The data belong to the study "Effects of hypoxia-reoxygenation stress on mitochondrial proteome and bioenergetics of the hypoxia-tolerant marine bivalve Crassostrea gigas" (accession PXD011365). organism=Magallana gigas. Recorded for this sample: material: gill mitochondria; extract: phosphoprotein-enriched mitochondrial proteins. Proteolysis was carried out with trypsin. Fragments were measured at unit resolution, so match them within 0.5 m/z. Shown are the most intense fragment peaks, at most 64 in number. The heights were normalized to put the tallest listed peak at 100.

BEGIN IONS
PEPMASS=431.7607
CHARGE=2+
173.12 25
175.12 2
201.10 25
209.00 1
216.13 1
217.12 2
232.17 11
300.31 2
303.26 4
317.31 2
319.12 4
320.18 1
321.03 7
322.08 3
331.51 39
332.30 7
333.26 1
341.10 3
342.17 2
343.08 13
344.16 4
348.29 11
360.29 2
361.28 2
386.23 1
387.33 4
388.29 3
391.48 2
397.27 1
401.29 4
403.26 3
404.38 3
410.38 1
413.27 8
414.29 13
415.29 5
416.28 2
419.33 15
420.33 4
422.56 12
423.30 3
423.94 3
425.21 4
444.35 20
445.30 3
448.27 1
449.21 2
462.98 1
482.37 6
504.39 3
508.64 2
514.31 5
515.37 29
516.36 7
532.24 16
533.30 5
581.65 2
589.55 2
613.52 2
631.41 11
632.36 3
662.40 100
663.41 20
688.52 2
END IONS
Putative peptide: SLFALVGR
Confidence: 99%
Error: -0.5 ppm
Share of listed intensity explained: 71%
Backbone bonds with an ion: 6 of 7
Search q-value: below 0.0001
Observed mass: 861.507 Da
Residues the ladder does not order: S1-L2
Ions assigned: 173.12 a2+ | 175.12 y1+ | 201.10 b2+ | 232.17 y2+ | 331.51 y6++ | 348.29 b3+ | 401.29 b4-H2O+ | 419.33 b4+ | 420.33 b4+ iso1 | 444.35 y4+ | 445.30 y4+ iso1 | 504.39 a5+ | 514.31 b5-H2O+ | 515.37 y5+ | 516.36 y5+ iso1 | 532.24 b5+ | 533.30 b5+ iso1 | 631.41 b6+ | 632.36 b6+ iso1 | 662.40 y6+ | 663.41 y6+ iso1